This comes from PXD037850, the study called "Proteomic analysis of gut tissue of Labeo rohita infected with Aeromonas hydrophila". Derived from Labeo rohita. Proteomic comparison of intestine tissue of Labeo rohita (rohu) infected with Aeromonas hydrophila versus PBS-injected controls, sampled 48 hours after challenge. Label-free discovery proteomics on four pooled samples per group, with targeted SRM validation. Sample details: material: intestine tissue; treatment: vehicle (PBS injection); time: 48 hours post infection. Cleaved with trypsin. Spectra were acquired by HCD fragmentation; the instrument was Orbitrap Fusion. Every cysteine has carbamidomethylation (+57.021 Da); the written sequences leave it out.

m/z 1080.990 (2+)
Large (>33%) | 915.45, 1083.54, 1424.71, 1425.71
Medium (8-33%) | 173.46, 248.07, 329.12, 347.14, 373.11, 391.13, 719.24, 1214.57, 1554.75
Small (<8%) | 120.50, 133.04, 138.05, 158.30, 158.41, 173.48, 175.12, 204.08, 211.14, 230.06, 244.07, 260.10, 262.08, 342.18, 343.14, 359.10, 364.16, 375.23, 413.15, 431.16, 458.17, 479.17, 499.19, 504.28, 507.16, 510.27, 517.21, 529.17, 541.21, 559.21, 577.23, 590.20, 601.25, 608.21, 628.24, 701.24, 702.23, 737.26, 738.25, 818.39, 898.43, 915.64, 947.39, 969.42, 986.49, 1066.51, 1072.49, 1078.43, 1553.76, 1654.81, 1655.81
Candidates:
  CSVCTEPIMPAPGQEETVR: 0.99
Modifications: only the fixed ones; Chemical formula: C88H145N25O32S3; Bonds covered: 13 of 18; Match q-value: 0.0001; Order not fixed by the main ion series: C1-S2, P7-I8, G13-E15, T17-V18
Assignments: y1 (175.12), y3 (375.23), y4 (504.28), y7 (818.39), y8 (915.45), y9 (986.49), y10 (1083.54), y11 (1214.57), y13 (1424.71), y14 (1553.76), y15 (1654.81), b2 (248.07), b3 (347.14), b4 (507.16), b5 (608.21), b6 (737.26), b8 (947.39), b9 (1078.43), y8-NH3 (898.43), y10-NH3 (1066.51), b2-H2O (230.06), b3-H2O (329.12), b5-H2O (590.20), b6-H2O (719.24), a1 (133.04), a4 (479.17), int PI (211.14), int CT-H2O (244.07), int VC (260.10), int CT (262.08), int PIM (342.18), int CTE-H2O (373.11), int CTE (391.13), int PIMPA (510.27), y13 M+1 (1425.71), y14 M+1 (1554.75), y15 M+1 (1655.81)